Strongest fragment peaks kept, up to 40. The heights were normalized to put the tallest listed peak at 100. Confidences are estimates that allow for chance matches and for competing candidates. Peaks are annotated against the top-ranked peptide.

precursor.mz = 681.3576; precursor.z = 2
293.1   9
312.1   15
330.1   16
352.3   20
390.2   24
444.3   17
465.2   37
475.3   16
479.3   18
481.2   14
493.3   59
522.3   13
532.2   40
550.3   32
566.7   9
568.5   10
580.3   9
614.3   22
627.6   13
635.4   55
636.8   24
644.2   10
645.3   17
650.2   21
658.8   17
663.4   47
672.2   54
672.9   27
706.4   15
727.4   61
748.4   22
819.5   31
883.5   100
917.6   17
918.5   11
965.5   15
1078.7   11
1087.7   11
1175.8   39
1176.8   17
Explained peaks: 479.3: y(5), 635.4: y(7) +GV, 748.4: y(8) +I, 614.3: b(5), 727.4: b(6) +I, 883.5: b(8) +GV, 1087.7: b(10) +GF, 636.8: b(12)^2+ +NA, 672.2: prec-H2O^2+
Interpretation: LKNEEIGVGFNAA (strong, 85%)
Precursor error: +1.4 ppm
Bond coverage: 5 of 12
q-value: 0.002
From protein: Chaperonin GroEL (groEL, P28598)
Position in protein: 466-478
Measured neutral mass: 1360.701 Da
Cleavage: one end was not made by the enzyme
Stretches of unproven order: L1-E5, G7-V8, G9-F10, N11-A12

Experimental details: Source species: Bacillus subtilis subsp. subtilis str. 168. Sample conditions: strain: 168 trp+; material: cells; extract: trypsin digest; method: LTQ Orbitrap Elite, CID. The proteins underwent trypsin digestion. The spectra were recorded with CID fragmentation. Fragment tolerance: 0.5 m/z.